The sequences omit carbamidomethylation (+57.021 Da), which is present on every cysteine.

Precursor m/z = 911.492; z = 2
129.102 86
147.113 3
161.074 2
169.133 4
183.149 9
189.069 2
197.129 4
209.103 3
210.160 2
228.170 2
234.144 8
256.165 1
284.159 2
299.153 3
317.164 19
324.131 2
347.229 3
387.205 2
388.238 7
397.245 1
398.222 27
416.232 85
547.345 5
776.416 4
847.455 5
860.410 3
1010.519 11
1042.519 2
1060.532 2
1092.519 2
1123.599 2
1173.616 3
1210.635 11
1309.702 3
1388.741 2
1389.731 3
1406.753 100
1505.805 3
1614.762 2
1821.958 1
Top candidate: GMKVPVSIYANDSLISK (confidence 99%)
Monoisotopic mass: 1820.9706 Da
Intensity explained: 92%
Bonds covered: 13 of 16
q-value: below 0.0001
Protein match: tRNA-splicing ligase RtcB (rtcB, A0A060HJR9)
Position in protein: 29-45
Protein's organism: Nitrososphaera viennensis
Order taken from the database: G1-M2, N11-D12, S13-L14
Peak annotations:
129.102 86 y1-H2O
147.113 3 y1
161.074 2 a2
169.133 4 internal-VP-CO
183.149 9 none
189.069 2 b2
197.129 4 internal-VP
209.103 3 none
210.160 2 none
228.170 2 internal-KV
234.144 8 y2
256.165 1 none
284.159 2 internal-PVS
299.153 3 b3-H2O
317.164 19 b3
324.131 2 none
347.229 3 y3
387.205 2 none
388.238 7 a4
397.245 1 internal-PVSI
398.222 27 b4-H2O
416.232 85 b4
547.345 5 y5
776.416 4 y7
847.455 5 y8
860.410 3 none
1010.519 11 y9
1042.519 2 none
1060.532 2 none
1092.519 2 none
1123.599 2 y10
1173.616 3 none
1210.635 11 y11
1309.702 3 y12
1388.741 2 y13-H2O
1389.731 3 y13-NH3
1406.753 100 y13
1505.805 3 none
1614.762 2 none
1821.958 1 none

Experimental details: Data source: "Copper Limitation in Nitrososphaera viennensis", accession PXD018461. Origin (species): Nitrososphaera viennensis EN76. Recorded for this sample: strain: EN76; material: cells; treatment: copper limitation (TETA chelator); time: 13 days; extract: TRIzol protein extract. The protease here was trypsin. Instrument | Q Exactive Plus. Fragment m/z values are singly charged equivalents where a charge could be assigned, and as recorded otherwise.